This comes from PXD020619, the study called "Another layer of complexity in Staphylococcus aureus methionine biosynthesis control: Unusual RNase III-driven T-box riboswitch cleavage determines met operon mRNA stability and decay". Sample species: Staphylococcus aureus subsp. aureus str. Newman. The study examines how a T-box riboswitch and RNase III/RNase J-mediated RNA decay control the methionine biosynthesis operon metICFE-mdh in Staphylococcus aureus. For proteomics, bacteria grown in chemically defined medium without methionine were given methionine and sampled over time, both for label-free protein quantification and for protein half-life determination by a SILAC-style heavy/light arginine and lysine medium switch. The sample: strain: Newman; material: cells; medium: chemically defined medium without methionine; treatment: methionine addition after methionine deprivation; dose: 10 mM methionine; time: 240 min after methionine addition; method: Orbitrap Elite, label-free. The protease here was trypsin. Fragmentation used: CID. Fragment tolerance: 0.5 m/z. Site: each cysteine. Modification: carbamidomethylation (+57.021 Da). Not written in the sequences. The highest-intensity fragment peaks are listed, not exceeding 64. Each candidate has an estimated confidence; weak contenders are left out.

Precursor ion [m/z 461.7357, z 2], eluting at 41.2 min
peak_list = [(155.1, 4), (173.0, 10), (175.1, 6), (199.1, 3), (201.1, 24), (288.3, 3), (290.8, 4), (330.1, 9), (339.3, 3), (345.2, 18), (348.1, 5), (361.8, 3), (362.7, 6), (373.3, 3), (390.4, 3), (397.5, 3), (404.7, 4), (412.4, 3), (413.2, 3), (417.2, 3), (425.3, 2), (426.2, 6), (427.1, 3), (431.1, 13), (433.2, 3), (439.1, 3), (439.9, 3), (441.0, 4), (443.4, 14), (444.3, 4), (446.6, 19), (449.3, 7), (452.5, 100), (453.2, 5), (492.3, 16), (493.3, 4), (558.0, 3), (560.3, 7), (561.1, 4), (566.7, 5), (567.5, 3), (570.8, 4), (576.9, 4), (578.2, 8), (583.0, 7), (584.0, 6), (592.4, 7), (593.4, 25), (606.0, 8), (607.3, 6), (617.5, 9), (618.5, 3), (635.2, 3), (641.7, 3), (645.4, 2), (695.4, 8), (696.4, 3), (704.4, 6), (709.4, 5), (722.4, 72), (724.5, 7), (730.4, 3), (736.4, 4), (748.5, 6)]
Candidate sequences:
#1 AEETFGIR, 0.99
Formula: C40H63N11O14; Intensity explained: 59%; Cleavages seen: 6 of 7; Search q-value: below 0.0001; From protein: Queuine tRNA-ribosyltransferase (tgt, A6QHI1); Position in protein: 325-332; Species: Staphylococcus aureus; Order taken from the database: A1-E2
Assigned peaks: 173.0 is a2; 175.1 is y1; 201.1 is b2; 288.3 is y2; 330.1 is b3; 345.2 is y3; 413.2 is b4-H2O; 431.1 is b4; 452.5 is p-H2O^2; 492.3 is y4; 493.3 is y4+i; 560.3 is b5-H2O; 578.2 is b5; 593.4 is y5; 704.4 is y6-H2O; 722.4 is y6; 730.4 is b7-H2O